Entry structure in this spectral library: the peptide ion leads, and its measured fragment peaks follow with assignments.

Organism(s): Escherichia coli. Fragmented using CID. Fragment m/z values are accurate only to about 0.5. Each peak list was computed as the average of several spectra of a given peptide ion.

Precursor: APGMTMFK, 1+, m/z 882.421
> {364.20, 2}
> {369.00, 9}
> {373.00, 2}
> {387.20, 4}
> {421.20, 5}
> {425.20, 8}
> {440.20, 7}
> {442.40, 2}
> {458.10, 2}
> {475.20, 2}
> {489.20, 5}
> {496.30, 4}
> {502.10, 2}
> {513.30, 5}
> {525.80, 4}
> {527.40, 4}
> {534.50, 2}
> {542.20, 3}
> {543.40, 6}
> {544.10, 2}
> {553.30, 2}
> {560.00, 2}
> {570.50, 3}
> {571.30, 14} b6-H2O
> {587.30, 6}
> {588.50, 4}
> {589.20, 10} b6
> {590.30, 4} b6+i
> {615.20, 3}
> {647.40, 4}
> {657.30, 16} y5
> {658.40, 17}
> {659.80, 3}
> {663.40, 2}
> {664.80, 2}
> {684.60, 2}
> {708.40, 5}
> {714.40, 35} y6
> {715.40, 15} y6+i
> {718.30, 36} b7-H2O
> {719.20, 10} b7-H2O+i
> {725.60, 3}
> {736.30, 24} b7
> {737.30, 10} b7+i
> {754.30, 13}
> {755.50, 5}
> {793.40, 2}
> {795.50, 8}
> {796.40, 9}
> {797.30, 2}
> {812.40, 5}
> {813.40, 4}
> {820.60, 3}
> {830.00, 5}
> {830.70, 3}
> {838.60, 3}
> {839.50, 2}
> {846.60, 11}
> {847.30, 14}
> {848.30, 8}
> {849.60, 4}
> {851.30, 3}
> {864.40, 100} precursor-H2O
> {865.30, 52}
Estimated confidence: 0.99

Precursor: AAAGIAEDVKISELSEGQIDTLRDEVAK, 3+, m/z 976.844
> {356.30, 4} a5
> {384.00, 4}
> {446.40, 5} y4
> {466.50, 10} y8^2
> {584.00, 4}
> {673.20, 11} y12^2
> {699.30, 4} b8
> {717.20, 4} y6
> {781.00, 7} y14^2
> {798.30, 6} b9
> {837.70, 8} y15^2
> {849.50, 17} y23^3
> {887.10, 8} y24^3
> {902.20, 4} y16^2
> {905.70, 21}
> {906.40, 29}
> {929.80, 58} y26^3
> {931.50, 18} y8
> {932.60, 7} y8+i
> {945.70, 21} y17^2
> {947.00, 4}
> {953.30, 10} y27^3
> {993.40, 4}
> {1002.00, 17} y18^2
> {1002.80, 10}
> {1039.50, 5} b11
> {1043.40, 4}
> {1046.50, 9} y9
> {1047.60, 4} y9+i
> {1066.20, 33} y19^2
> {1115.50, 30} y20^2
> {1116.30, 20}
> {1159.40, 6}
> {1164.40, 5}
> {1165.20, 8}
> {1173.10, 17} y21^2
> {1173.80, 21}
> {1200.20, 5}
> {1228.60, 7} y22-H2O^2
> {1229.40, 13}
> {1237.70, 24} y22^2 or b13-H2O
> {1238.50, 25} b13-NH3
> {1239.40, 4} b13-NH3+i
> {1242.00, 14} b24^2
> {1242.80, 8}
> {1255.60, 5} b13
> {1264.40, 16} y23-H2O^2
> {1265.30, 5}
> {1273.40, 100} y23^2
> {1274.20, 28}
> {1274.70, 14}
> {1306.80, 11} b25^2
> {1329.70, 7} y24^2
> {1330.30, 9}
> {1344.70, 7} y12
> {1345.80, 4} y12+i
> {1356.50, 8} b26^2
> {1358.90, 13}
> {1391.90, 7} b27^2
> {1392.60, 4}
> {1393.70, 8} y26^2
> {1400.90, 6}
> {1997.90, 3} b20
> {1998.90, 4} b20+i
Estimated confidence: 0.99

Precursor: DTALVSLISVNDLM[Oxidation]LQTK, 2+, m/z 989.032
> {416.60, 8}
> {438.20, 10}
> {452.30, 9}
> {489.10, 8} y4
> {568.30, 10}
> {569.10, 8}
> {570.20, 9}
> {583.40, 15}
> {635.40, 16}
> {636.40, 26} y5
> {650.40, 9}
> {682.40, 22} b7-H2O
> {685.40, 9}
> {700.50, 11} b7
> {724.40, 15}
> {749.40, 16} y6
> {750.60, 8} y6+i
> {765.40, 10}
> {780.50, 8}
> {795.50, 11} b8-H2O
> {813.50, 13} b8
> {816.40, 8}
> {850.50, 25}
> {858.90, 9}
> {864.60, 19} y7
> {865.50, 27}
> {897.50, 21}
> {900.50, 14} b9
> {914.40, 29}
> {915.70, 20}
> {921.80, 12}
> {925.50, 17}
> {961.50, 22} y8-NH3
> {1044.50, 10}
> {1045.70, 10}
> {1077.60, 41} y9
> {1078.60, 17} y9+i
> {1093.40, 16}
> {1144.50, 8}
> {1146.40, 9}
> {1147.60, 17} y10-NH3
> {1164.40, 100} y10
> {1165.60, 58} y10+i
> {1216.60, 33}
> {1217.60, 33}
> {1218.70, 24}
> {1229.90, 9}
> {1241.40, 10}
> {1257.90, 11}
> {1260.50, 12} y11-NH3
> {1277.50, 31} y11
> {1278.50, 13} y11+i
> {1324.50, 21}
> {1330.60, 11}
> {1342.50, 12}
> {1343.50, 10}
> {1423.50, 8}
> {1470.40, 9}
> {1477.60, 37} y13
> {1488.60, 13} b14
> {1489.70, 13} b14+i
> {1602.70, 17}
> {1729.80, 22} b16
> {1730.90, 16} b16+i
Estimated confidence: 0.99

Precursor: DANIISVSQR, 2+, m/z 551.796
> {175.20, 1}
> {301.00, 10} b3
> {303.20, 8} y2
> {304.30, 2}
> {369.20, 2}
> {386.00, 19} a4
> {387.00, 2}
> {390.20, 38} y3
> {391.20, 8} y3+i
> {414.00, 35} b4
> {415.10, 3} b4+i
> {458.50, 5}
> {459.30, 2}
> {482.20, 2}
> {487.80, 2}
> {489.20, 15} y4
> {490.40, 4} y4+i
> {499.00, 3}
> {509.00, 3}
> {510.10, 8} b5-NH3
> {513.60, 3}
> {516.60, 5}
> {521.10, 2}
> {525.30, 2}
> {527.10, 36} b5
> {528.10, 5} b5+i
> {529.40, 2}
> {531.40, 3}
> {533.00, 5}
> {534.30, 8}
> {535.40, 1}
> {537.40, 2}
> {539.70, 5}
> {542.50, 9} precursor-H2O^2
> {543.40, 4}
> {576.20, 73} y5
> {577.20, 22} y5+i
> {582.20, 2}
> {596.10, 2}
> {597.10, 3} b6-NH3
> {614.10, 7} b6
> {615.20, 2} b6+i
> {671.50, 2}
> {672.30, 3} y6-NH3
> {678.20, 6}
> {689.30, 100} y6
> {690.30, 35} y6+i
> {695.10, 14} b7-H2O
> {696.10, 9}
> {697.10, 3}
> {698.30, 2}
> {713.20, 5} b7
> {721.80, 2}
> {734.50, 2}
> {735.80, 1}
> {782.10, 2}
> {783.20, 4} b8-NH3
> {800.20, 4} b8
> {801.10, 2} b8+i
> {802.50, 8} y7
> {803.50, 2} y7+i
> {916.40, 2} y8
> {917.50, 2}
> {928.20, 3} b9
Estimated confidence: 0.99